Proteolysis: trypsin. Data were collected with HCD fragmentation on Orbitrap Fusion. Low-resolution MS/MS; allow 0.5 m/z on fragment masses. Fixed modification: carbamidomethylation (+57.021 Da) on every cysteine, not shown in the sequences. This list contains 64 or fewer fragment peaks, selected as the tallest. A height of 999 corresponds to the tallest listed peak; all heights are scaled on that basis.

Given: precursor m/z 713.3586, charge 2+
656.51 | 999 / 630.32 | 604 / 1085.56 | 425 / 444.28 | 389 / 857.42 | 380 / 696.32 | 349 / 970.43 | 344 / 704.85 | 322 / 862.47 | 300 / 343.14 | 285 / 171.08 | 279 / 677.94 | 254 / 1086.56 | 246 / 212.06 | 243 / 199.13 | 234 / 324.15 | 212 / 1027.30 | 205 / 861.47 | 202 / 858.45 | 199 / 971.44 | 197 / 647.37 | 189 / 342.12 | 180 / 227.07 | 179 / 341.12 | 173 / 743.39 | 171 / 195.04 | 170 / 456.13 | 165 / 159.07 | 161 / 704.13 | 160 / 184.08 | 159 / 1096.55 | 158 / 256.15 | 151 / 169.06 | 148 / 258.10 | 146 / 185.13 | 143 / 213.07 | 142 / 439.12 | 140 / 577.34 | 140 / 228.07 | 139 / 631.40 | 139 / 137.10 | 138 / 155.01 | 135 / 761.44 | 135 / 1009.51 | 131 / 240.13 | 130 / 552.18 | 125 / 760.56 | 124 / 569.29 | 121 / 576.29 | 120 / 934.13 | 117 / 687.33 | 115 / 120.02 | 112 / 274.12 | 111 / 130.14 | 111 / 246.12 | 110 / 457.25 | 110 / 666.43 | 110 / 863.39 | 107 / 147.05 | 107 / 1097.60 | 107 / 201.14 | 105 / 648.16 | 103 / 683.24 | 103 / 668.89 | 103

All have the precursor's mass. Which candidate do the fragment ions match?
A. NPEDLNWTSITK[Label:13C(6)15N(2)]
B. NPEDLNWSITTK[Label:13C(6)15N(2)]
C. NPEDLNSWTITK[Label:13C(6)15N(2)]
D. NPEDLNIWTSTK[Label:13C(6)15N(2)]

The answer is D. Matched b and y ions stand at 12 for A, 12 for B, 12 for C and 15 for D.

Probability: 99%
Ion assignments: {"137.10": "y1-H2O", "155.01": "y1", "159.07": "immonium W", "184.08": "a2", "195.04": "b2-NH3", "212.06": "b2", "256.15": "y2", "324.15": "b3-NH3", "341.12": "b3", "343.14": "y3", "439.12": "b4-NH3", "444.28": "y4", "456.13": "b4", "552.18": "b5-NH3", "569.29": "b5", "630.32": "y5", "631.40": "y5 13C", "656.51": "y11++", "683.24": "b6", "743.39": "y6", "857.42": "y7", "858.45": "y7 13C", "970.43": "y8", "971.44": "y8 13C", "1085.56": "y9", "1086.56": "y9 13C"}